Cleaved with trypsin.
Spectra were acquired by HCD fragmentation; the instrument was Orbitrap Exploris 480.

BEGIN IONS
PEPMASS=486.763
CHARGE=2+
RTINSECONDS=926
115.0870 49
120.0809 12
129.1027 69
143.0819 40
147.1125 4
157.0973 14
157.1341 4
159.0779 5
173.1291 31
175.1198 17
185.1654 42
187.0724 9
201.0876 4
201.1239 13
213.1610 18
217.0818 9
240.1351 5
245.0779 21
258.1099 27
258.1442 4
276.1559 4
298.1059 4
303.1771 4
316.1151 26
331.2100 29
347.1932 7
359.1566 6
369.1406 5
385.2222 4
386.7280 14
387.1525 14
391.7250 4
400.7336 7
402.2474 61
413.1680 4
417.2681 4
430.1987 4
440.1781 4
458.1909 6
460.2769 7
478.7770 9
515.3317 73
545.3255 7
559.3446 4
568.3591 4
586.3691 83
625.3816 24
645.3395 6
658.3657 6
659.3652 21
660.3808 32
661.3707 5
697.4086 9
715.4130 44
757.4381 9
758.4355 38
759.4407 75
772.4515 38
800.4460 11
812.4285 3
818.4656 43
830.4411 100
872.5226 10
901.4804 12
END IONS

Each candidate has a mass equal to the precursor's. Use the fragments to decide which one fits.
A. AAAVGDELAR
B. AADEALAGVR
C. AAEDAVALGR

AADEALAGVR, listed as B. Number of matched b and y ions: 4 for A, 12 for B and 8 for C.

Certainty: 0.99
Peak assignments:
m/z 830.4411: y(8)
m/z 586.3691: y(6)
m/z 515.3317: y(5)
m/z 129.1027: int GV-CO
m/z 402.2474: y(4)
m/z 115.0870: a(2)
m/z 715.4130: y(7)
m/z 143.0819: b(2)
m/z 331.2100: y(3)
m/z 258.1099: b(3)
m/z 316.1151: int ADE
m/z 245.0779: int DE
m/z 175.1198: y(1)
m/z 157.0973: int GV
m/z 387.1525: b(4)
m/z 901.4804: y(9)
m/z 217.0818: int DE-CO
m/z 187.0724: int AD
m/z 697.4086: y(7)-H2O
m/z 359.1566: a(4)
m/z 458.1909: b(5)
m/z 369.1406: b(4)-H2O
m/z 159.0779: int AD-CO
m/z 201.0876: int EA
m/z 440.1781: b(5)-H2O
m/z 385.2222: y(4)-NH3
m/z 298.1059: int ADE-H2O
m/z 812.4285: y(8)-H2O